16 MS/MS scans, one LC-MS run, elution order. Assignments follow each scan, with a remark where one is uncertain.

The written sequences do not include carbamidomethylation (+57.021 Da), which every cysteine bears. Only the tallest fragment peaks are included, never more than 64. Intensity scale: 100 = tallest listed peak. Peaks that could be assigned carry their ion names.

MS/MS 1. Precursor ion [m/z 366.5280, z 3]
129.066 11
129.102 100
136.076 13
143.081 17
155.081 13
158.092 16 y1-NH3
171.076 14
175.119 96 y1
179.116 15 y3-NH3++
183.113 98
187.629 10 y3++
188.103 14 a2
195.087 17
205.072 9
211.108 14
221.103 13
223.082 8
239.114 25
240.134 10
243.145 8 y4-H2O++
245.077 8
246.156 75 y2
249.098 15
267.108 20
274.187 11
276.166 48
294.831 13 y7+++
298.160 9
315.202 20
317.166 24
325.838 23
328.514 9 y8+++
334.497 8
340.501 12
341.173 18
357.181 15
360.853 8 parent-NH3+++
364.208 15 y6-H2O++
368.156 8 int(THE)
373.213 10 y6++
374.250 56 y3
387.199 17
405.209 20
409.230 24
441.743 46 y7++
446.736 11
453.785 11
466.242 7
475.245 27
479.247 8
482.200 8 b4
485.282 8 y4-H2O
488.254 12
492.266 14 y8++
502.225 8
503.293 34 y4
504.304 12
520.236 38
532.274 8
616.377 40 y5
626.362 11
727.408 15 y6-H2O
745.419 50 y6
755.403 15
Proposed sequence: NTHELEKAR
Certainty: 0.99
Modified residues: none; Theoretical neutral mass: 1096.5625 Da; Mass error: -0.3 ppm; Observed mass: 1096.562 Da

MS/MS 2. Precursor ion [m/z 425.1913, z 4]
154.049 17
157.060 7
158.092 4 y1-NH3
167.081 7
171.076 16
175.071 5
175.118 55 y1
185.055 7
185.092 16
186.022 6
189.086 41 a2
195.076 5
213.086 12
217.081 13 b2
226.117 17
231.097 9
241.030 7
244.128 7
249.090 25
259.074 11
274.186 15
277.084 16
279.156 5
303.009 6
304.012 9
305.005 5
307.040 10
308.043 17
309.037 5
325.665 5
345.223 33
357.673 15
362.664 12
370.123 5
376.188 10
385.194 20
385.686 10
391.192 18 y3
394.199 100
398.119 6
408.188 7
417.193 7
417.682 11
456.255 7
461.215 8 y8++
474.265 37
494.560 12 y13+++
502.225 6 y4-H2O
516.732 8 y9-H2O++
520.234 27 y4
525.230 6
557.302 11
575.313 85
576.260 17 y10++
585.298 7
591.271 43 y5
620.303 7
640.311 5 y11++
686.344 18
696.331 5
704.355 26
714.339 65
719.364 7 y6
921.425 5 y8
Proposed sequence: SESDKTESDKAESER
Certainty: 0.99
Modified residues: none; Theoretical neutral mass: 1696.7388 Da; Mass error: -1.6 ppm; Observed mass: 1696.736 Da

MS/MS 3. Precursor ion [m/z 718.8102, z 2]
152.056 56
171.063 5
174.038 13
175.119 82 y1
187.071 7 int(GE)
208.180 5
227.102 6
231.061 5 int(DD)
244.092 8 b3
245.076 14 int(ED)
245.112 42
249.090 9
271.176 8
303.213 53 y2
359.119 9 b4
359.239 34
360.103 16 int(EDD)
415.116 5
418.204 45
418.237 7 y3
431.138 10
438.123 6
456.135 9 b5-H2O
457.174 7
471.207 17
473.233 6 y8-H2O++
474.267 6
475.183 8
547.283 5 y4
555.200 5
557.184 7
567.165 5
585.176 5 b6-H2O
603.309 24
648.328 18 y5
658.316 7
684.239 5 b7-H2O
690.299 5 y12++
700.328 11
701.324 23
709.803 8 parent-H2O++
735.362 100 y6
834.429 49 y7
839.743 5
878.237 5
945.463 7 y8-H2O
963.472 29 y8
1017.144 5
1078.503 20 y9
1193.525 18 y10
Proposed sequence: GGEDDEVSTEDKR
Certainty: 0.99
Modified residues: none; Theoretical neutral mass: 1435.6063 Da; Mass error: -0.3 ppm; Observed mass: 1435.606 Da

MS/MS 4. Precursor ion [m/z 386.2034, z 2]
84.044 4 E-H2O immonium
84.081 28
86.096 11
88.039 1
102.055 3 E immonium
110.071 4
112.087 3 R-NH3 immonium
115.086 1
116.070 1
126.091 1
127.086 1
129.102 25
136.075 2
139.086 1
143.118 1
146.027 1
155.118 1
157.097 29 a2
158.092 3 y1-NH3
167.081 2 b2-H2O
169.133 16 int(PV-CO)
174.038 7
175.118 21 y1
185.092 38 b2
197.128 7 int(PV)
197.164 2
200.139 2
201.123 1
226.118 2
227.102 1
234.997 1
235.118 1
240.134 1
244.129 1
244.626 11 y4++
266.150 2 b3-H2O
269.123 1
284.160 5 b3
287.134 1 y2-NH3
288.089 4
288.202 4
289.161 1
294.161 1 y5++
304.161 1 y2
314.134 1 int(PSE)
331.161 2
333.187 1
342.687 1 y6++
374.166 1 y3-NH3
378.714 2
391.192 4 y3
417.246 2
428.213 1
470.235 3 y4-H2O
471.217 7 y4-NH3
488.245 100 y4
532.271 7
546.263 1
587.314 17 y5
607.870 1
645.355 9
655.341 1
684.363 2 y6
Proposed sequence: SPVPSER
Certainty: 0.99
Modified residues: none; Theoretical neutral mass: 770.3923 Da; Mass error: -0.0 ppm; Observed mass: 770.392 Da

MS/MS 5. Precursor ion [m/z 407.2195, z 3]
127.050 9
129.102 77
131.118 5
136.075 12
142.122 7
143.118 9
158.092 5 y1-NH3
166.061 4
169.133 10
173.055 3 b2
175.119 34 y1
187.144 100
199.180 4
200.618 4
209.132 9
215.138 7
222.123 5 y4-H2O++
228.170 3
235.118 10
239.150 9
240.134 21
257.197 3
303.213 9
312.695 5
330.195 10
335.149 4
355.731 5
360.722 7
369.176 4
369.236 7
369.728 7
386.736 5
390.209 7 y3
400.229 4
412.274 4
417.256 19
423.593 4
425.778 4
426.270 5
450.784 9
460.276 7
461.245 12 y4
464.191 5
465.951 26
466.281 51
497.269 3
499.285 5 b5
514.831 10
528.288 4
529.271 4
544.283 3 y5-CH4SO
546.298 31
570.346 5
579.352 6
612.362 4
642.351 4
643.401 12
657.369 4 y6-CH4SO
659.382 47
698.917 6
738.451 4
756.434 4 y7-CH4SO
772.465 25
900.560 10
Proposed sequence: GDVKVIM(ox)ATNR
Certainty: 0.90
Modified residues: oxidation on M7; Theoretical neutral mass: 1218.6391 Da; Mass error: -2.0 ppm; Observed mass: 1218.637 Da

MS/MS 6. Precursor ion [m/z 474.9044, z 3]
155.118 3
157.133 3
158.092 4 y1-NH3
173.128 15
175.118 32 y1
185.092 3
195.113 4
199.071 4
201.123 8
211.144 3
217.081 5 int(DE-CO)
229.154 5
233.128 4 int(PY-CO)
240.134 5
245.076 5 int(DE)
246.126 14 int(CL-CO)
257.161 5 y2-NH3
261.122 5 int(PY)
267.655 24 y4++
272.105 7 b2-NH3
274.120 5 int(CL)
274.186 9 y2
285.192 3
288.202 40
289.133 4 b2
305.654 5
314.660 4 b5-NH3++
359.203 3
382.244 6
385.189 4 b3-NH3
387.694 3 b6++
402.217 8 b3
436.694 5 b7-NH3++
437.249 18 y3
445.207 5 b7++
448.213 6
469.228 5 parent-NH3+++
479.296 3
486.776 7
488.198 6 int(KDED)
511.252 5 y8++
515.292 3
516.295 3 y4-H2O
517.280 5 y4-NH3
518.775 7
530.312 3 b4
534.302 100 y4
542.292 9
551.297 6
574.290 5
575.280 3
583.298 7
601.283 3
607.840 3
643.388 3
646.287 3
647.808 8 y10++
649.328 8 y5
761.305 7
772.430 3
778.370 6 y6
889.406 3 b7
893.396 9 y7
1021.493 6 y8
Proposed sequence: KCLKDEDPYVR
Certainty: 0.99
Modified residues: only the fixed ones; Theoretical neutral mass: 1421.6973 Da; Mass error: -4.2 ppm; Observed mass: 1421.691 Da

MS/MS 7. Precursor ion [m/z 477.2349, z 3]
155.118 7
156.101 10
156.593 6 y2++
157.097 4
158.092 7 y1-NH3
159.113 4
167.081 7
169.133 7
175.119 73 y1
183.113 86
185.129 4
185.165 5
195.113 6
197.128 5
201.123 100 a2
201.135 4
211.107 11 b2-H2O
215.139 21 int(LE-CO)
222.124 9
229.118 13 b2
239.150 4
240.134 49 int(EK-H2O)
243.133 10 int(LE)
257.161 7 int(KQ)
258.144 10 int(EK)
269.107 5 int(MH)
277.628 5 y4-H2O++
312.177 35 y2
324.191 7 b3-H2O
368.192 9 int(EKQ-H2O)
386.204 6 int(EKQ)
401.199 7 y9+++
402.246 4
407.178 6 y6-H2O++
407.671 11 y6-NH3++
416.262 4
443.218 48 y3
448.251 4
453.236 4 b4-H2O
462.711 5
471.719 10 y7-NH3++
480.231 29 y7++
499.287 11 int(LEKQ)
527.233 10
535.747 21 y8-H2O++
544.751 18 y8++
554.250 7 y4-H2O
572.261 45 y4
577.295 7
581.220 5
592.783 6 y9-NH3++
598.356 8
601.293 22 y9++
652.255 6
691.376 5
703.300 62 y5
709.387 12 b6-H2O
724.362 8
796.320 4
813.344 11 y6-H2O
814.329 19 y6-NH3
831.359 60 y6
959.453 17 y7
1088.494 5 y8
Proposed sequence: EVLEKQMEMHR
Certainty: 0.99
Modified residues: none; Theoretical neutral mass: 1428.6854 Da; Mass error: -1.7 ppm; Observed mass: 1428.683 Da

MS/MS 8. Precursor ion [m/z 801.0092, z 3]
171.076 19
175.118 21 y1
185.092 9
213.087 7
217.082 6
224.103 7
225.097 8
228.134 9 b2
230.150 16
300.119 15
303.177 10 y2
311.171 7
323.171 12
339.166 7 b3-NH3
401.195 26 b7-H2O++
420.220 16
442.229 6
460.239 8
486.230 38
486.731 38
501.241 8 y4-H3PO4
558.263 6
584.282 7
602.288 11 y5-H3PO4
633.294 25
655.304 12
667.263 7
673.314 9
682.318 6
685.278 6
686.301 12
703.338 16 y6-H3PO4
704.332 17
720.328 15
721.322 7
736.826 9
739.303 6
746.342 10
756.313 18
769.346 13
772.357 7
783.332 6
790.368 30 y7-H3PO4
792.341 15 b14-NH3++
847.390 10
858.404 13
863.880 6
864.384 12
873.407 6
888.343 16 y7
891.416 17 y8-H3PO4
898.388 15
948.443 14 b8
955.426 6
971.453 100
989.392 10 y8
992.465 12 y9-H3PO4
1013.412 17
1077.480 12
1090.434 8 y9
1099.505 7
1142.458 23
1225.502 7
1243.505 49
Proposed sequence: LNQM(ox)KSTEFSETTSTTS(ph)EQR
Certainty: 0.90
Alternatives: LNQM(ox)KSTEFSETTSTT(ph)SEQR, probability 0.05
Same sequence; the site is what is uncertain.
Modified residues: oxidation on M4 and phosphorylation on S17; Theoretical neutral mass: 2400.0152 Da; Mass error: -3.9 ppm; Observed mass: 2400.006 Da

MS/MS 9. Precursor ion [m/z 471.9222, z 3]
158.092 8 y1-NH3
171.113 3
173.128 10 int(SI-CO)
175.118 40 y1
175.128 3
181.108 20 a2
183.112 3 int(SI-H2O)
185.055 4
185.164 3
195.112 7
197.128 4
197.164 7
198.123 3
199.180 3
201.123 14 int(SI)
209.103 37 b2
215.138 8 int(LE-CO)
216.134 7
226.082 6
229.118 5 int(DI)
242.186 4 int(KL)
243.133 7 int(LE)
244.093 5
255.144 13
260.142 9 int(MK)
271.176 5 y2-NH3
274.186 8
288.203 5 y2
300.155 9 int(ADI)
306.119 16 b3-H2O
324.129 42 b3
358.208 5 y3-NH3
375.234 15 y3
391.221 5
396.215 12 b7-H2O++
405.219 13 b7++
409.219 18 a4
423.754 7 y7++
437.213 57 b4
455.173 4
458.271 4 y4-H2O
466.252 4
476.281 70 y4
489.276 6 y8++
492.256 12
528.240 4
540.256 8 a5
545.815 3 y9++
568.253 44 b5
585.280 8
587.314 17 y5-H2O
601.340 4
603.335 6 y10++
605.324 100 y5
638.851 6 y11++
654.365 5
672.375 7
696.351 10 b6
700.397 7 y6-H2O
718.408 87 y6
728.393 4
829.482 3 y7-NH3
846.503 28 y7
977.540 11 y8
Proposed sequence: HADIMKLETSIR
Certainty: 0.99
Modified residues: none; Theoretical neutral mass: 1412.7446 Da; Mass error: +0.1 ppm; Observed mass: 1412.745 Da

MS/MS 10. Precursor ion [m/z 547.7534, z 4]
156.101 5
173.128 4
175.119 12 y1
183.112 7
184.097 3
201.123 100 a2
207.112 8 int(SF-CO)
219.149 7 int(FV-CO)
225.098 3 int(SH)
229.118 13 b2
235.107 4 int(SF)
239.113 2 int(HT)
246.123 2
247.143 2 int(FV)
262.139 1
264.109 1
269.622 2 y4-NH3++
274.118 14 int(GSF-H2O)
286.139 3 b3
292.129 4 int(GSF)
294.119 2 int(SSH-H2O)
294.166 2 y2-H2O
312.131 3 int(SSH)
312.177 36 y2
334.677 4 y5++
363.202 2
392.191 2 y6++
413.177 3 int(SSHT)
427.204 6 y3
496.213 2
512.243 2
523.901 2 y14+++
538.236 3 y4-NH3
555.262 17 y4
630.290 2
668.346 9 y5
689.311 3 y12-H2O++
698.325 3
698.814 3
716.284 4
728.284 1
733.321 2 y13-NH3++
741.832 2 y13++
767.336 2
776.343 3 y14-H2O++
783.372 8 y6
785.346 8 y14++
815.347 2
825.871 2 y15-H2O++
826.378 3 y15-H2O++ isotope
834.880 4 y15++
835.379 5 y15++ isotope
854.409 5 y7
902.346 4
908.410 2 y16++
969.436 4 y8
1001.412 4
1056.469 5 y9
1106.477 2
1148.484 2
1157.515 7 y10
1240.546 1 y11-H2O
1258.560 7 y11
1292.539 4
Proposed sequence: DLGSFVSSHTTSDADIQDHR
Certainty: 0.99
Modified residues: none; Theoretical neutral mass: 2186.9829 Da; Mass error: +0.7 ppm; Observed mass: 2186.984 Da

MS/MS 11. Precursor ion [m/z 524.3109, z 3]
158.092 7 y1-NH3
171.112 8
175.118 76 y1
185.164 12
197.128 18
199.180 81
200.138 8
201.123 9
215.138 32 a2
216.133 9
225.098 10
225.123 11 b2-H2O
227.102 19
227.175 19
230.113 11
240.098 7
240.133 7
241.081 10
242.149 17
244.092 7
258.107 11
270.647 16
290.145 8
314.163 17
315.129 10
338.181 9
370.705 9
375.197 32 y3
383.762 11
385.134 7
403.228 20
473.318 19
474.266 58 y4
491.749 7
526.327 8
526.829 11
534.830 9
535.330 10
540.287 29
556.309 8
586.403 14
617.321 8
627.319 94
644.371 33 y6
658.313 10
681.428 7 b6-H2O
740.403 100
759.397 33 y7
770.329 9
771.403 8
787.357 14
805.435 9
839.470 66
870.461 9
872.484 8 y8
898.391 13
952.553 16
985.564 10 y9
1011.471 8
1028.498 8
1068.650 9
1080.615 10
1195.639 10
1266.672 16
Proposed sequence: ELSKKLIDGIVAER
Certainty: 0.99
Modified residues: none; Theoretical neutral mass: 1569.9090 Da; Mass error: +1.2 ppm; Observed mass: 1569.911 Da

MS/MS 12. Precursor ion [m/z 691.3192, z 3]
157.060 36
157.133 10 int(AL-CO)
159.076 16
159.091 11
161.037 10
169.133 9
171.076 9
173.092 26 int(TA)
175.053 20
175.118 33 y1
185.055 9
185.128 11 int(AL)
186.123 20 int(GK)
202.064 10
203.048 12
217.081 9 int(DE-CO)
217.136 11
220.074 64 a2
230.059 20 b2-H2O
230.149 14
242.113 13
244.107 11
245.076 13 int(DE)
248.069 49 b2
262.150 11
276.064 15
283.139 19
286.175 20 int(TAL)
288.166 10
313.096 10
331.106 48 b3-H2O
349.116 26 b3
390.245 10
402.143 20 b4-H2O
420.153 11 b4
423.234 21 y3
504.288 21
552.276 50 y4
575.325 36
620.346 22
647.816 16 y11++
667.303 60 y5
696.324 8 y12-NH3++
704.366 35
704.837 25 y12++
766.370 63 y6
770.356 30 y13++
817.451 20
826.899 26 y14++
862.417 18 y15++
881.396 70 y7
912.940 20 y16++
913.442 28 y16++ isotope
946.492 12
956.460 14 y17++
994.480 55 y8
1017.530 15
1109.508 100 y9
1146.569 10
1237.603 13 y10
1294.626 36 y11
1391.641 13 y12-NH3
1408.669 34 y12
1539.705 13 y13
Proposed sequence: CSTALMNGKDLDVDETFR
Certainty: 0.99
Modified residues: only the fixed ones; Theoretical neutral mass: 2070.9350 Da; Mass error: +0.4 ppm; Observed mass: 2070.936 Da

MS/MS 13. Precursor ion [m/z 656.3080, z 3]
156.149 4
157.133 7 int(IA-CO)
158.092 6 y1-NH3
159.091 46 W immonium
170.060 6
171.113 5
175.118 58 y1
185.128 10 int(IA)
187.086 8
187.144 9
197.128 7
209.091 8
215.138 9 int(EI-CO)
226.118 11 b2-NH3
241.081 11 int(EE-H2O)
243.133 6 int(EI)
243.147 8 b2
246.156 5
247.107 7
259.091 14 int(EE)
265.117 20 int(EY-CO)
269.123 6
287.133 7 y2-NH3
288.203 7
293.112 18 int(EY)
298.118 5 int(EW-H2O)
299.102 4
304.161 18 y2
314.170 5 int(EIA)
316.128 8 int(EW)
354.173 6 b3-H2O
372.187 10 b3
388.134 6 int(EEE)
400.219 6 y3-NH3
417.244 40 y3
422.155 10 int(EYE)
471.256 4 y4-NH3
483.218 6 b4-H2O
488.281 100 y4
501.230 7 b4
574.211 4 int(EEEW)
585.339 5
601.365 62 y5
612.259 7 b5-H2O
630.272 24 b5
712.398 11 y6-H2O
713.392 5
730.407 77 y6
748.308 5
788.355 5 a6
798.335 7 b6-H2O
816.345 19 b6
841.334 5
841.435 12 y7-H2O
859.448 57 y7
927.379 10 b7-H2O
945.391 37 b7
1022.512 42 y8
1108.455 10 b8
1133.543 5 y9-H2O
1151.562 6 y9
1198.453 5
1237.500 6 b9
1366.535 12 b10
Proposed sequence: NKEEEWEYEEIALER
Certainty: 0.99
Modified residues: none; Theoretical neutral mass: 1965.8956 Da; Mass error: +3.3 ppm; Observed mass: 1965.902 Da

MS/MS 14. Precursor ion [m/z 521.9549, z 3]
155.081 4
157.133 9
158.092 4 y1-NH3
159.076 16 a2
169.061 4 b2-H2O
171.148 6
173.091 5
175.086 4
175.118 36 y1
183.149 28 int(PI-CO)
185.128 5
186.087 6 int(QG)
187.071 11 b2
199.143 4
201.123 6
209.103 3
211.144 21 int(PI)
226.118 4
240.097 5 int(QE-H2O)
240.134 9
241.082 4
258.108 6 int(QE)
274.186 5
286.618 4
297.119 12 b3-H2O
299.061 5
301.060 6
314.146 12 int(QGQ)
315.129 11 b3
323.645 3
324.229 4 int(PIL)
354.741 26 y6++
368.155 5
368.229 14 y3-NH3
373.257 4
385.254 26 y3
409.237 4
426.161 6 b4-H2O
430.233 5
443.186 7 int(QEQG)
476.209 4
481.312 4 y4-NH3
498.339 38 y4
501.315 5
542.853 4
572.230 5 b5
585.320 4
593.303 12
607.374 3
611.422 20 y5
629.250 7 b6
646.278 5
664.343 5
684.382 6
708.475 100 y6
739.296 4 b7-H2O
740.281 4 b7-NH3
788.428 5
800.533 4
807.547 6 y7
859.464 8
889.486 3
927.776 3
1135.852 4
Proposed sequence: DAQEQGQVPILPIR
Certainty: 0.99
Modified residues: none; Theoretical neutral mass: 1562.8417 Da; Mass error: +0.8 ppm; Observed mass: 1562.843 Da

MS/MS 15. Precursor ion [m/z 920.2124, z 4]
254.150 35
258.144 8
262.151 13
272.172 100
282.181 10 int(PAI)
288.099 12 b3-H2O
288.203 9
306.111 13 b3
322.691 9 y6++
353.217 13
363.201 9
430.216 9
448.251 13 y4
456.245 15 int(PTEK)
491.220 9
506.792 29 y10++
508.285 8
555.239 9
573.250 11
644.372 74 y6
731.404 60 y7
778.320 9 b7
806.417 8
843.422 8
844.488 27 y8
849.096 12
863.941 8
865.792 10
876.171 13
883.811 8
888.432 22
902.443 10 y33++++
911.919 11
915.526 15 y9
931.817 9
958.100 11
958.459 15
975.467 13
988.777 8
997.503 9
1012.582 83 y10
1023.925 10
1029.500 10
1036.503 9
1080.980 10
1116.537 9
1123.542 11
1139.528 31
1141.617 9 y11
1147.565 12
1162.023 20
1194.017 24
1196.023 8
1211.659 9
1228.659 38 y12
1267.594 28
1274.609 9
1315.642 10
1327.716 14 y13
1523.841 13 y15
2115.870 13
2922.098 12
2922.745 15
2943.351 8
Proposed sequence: AM(ox)SLQCAPTEKPLSDTIKS(ph)PVVSEPAISPVSSVR
Certainty: 0.50
Alternatives: AM(ox)SLQCAPTEKPLS(ph)DTIKSPVVSEPAISPVSSVR, probability 0.20; AM(ox)SLQCAPTEKPLSDT(ph)IKSPVVSEPAISPVSSVR, probability 0.10; AM(ox)SLQCAPT(ph)EKPLSDTIKSPVVSEPAISPVSSVR, probability 0.10
Same sequence; the site is what is uncertain.
Observed mass: 3676.820 Da

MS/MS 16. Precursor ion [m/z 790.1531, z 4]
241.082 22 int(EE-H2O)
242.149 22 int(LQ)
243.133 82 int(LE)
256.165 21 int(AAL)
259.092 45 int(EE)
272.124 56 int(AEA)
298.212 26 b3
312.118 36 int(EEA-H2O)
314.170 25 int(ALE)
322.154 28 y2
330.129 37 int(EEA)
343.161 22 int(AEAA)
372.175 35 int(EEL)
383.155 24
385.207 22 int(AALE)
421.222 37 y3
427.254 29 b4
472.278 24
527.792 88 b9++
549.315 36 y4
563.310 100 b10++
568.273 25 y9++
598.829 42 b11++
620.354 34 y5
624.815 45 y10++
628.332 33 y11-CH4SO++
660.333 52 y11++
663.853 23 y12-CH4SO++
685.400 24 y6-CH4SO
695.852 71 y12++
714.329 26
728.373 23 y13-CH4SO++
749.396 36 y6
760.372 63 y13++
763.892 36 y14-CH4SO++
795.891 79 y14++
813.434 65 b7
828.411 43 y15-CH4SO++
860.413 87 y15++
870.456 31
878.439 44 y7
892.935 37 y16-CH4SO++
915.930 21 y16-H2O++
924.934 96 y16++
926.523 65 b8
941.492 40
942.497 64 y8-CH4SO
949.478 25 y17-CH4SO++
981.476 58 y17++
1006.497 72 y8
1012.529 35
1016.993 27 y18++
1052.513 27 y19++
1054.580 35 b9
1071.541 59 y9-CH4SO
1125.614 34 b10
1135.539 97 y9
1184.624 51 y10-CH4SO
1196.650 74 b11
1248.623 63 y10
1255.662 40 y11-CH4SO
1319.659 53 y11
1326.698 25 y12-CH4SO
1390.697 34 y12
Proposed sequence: LALEKEELQAALEEAEAALEQEEAKVM(ox)R
Certainty: 0.99
Modified residues: oxidation on M27; Theoretical neutral mass: 3156.5860 Da; Mass error: -0.9 ppm; Observed mass: 3156.583 Da

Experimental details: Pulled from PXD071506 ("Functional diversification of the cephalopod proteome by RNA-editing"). The study's record names Homo sapiens and Doryteuthis pealeii. Multi-protease digestion for abundance proteomics, phosphopeptide enrichment, and solvent-shift protein stability assays; LC-MS/MS on an Orbitrap Exploris 480. Digest: trypsin. The peptide ions were fragmented by HCD; the mass spectrometer was Orbitrap Exploris 480.